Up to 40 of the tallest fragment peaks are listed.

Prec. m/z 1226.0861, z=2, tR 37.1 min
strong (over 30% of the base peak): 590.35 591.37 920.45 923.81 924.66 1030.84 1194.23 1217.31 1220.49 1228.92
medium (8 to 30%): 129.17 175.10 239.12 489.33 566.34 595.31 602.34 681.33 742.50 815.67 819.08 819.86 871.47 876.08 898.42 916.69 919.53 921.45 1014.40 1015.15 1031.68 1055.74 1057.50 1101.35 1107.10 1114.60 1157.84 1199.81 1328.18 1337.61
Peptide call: HTVKFEEQDDFESEKLWQR - almost certain
PTMs: none | Molecular formula: C109H159N29O36 | Calculated mass: 2450.1503 Da | Share of listed intensity explained: 29% | Bonds covered: 8 of 18 | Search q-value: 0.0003 | Source protein: Oxysterol-binding protein-related protein 8 (Osbpl8, B9EJ86) | Protein positions: 671-689 | Species: Mus musculus
Annotated peaks: 175.10 is y1; 489.33 is y3; 602.34 is y4; 1337.61 is y10; 1107.10 is y17^2; 1157.84 is y18^2; 239.12 is b2; 742.50 is b6; 871.47 is b7; 1114.60 is b9; 595.31 is b5-H2O; 1057.50 is y8-H2O or y16^2; 1217.31 is parent-H2O^2

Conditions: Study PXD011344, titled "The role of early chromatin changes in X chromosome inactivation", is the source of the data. Organism: Mus musculus. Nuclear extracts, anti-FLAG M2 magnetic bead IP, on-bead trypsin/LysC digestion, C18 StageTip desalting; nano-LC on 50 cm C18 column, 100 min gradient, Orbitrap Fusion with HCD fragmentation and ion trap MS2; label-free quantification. Sample details: strain: TX1072 female embryonic stem cell line or derived clone; material: embryonic stem cell nuclear extract; extract: anti-FLAG immunoprecipitation, on-bead digest. Proteolysis was carried out with trypsin. Measured on Orbitrap Fusion (HCD). The fragment scans are low resolution (about ±0.5 m/z).